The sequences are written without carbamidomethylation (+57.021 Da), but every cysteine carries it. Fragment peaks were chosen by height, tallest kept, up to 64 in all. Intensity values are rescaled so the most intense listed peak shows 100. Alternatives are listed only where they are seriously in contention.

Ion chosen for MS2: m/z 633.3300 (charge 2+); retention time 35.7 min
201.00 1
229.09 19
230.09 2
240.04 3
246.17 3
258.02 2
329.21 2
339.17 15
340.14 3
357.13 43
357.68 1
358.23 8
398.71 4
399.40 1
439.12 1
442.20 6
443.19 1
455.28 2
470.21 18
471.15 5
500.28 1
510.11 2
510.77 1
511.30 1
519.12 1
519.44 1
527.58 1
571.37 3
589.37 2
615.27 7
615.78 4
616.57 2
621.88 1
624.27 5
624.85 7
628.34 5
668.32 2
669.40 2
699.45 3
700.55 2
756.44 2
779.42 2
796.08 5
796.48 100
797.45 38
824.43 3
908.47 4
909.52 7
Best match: (+27.99)-AEQIPAGGRPGGK
Confidence in the match: high
Other candidates: none close
Elemental formula: C53H88N18O18 | Monoisotopic mass: 1264.6524 Da | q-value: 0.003 | Protein: Uncharacterized protein (AB1Y20_017495, A0AB34JNG4) | Organism: Prymnesium parvum | Measured neutral mass: 1264.645 Da
Interpreted peaks:
358.23 → y4
571.37 → y6 +GR
628.34 → y7 +G
699.45 → y8 +A
796.48 → y9 +P
398.71 → y9++
909.52 → y10 +I
229.09 → b2 +(+27.99)-AE
357.13 → b3 +Q
470.21 → b4 +I
908.47 → b9
339.17 → b3-H2O
442.20 → a4
624.27 → precursor-H2O++
471.15 → b4 isotope
700.55 → y8 isotope
797.45 → y9 isotope

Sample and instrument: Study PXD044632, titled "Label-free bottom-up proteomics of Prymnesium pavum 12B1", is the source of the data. Origin (species): Prymnesium parvum. Recorded for this sample: strain: 12B1; material: lyophilized cell pellet; extract: tryptic peptides (urea/SDS lysate). Digest: trypsin. Spectra from Orbitrap Fusion, fragmentation method CID. Fragment masses are of low resolution, good to about 0.5 m/z.